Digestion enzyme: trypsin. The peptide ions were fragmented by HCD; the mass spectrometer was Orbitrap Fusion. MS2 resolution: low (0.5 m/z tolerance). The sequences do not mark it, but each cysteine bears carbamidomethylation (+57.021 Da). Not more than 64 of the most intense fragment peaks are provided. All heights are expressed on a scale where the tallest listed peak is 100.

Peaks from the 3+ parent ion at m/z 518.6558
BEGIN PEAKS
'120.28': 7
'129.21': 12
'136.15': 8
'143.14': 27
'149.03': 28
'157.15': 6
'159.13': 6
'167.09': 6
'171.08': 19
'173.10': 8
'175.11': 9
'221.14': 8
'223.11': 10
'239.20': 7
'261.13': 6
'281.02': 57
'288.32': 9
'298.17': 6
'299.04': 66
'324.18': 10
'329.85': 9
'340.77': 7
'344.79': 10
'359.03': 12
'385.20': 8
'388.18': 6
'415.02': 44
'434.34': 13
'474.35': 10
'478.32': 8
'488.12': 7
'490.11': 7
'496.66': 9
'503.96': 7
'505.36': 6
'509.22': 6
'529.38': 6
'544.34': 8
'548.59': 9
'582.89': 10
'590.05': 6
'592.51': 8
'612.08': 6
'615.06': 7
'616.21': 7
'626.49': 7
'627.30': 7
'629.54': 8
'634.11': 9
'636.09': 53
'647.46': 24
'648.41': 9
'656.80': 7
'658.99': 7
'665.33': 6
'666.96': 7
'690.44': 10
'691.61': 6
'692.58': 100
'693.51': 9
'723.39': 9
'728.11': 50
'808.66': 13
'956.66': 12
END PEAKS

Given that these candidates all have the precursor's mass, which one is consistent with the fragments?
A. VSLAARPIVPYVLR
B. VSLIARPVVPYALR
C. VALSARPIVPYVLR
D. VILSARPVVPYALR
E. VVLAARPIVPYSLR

Result: C, VALSARPIVPYVLR. The b and y ions that match come to 11 for A, 6 for B, 14 for C, 7 for D and 7 for E.

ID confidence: 99%
Marked peaks: 136.15 -> imm. Y, 143.14 -> a2, 157.15 -> y1-H2O, 171.08 -> b2, 175.11 -> y1, 288.32 -> y2, 324.18 -> y5++, 592.51 -> y10++, 634.11 -> b12++, 636.09 -> y11++, 647.46 -> y5, 648.41 -> y5 13C, 690.44 -> b13++, 692.58 -> y12++, 728.11 -> y13++, 808.66 -> b8, 956.66 -> y8